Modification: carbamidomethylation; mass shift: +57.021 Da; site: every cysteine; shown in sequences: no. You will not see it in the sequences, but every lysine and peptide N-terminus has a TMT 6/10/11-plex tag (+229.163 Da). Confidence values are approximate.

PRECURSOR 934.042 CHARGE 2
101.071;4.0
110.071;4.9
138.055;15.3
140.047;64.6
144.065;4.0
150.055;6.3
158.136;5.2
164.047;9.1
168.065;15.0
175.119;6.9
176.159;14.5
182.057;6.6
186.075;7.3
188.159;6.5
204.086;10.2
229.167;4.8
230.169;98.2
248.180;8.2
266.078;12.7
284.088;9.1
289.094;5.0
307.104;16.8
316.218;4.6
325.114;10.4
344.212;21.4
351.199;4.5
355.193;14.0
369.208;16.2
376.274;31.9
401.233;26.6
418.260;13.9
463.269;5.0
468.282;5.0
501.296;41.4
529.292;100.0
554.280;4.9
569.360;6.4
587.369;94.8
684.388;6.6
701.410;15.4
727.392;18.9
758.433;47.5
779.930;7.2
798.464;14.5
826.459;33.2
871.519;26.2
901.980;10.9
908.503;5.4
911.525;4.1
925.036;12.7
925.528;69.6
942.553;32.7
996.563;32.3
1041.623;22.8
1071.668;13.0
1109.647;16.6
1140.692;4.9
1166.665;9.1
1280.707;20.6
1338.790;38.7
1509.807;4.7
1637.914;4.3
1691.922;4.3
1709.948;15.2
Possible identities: {"NGQPTVVAIGNPNK": "99%"}
PTMs: only the fixed ones | Chemical formula: C76[13C]8H141N21[15N]2O24 | Share of listed intensity explained: 71% | Protein's organism: Nematostella vectensis | Observed mass: 1866.069 Da | Order not fixed by the main ion series: P4-T5, P12-N13
Identified fragments: 101.071 (immonium Q), 230.169 (cleaved tag), 316.218 (a1), 344.212 (b1), 376.274 (y1), 401.233 (b2), 463.269 (y7-NH3 2+), 468.282 (internal-PTVVA), 501.296 (a3), 529.292 (b3), 569.360 (y3-H2O), 587.369 (y3), 684.388 (y4-NH3), 701.410 (y4), 727.392 (b5), 758.433 (y5), 798.464 (a6), 826.459 (b6), 871.519 (y6), 908.503 (b7-NH3), 925.036 (precursor-H2O 2+), 925.528 (b7), 942.553 (y7), 996.563 (b8), 1041.623 (y8), 1109.647 (b9), 1140.692 (y9), 1166.665 (b10), 1280.707 (b11), 1338.790 (y11)

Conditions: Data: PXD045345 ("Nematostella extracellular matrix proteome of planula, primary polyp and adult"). The origin of the sample is Nematostella vectensis. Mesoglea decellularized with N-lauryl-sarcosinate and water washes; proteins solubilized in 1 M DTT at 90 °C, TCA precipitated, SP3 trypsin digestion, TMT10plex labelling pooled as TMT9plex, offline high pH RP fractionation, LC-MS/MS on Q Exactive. Experimental condition: material: decellularized mesoglea (extracellular matrix). The digesting enzyme was trypsin. Instrument = Q Exactive.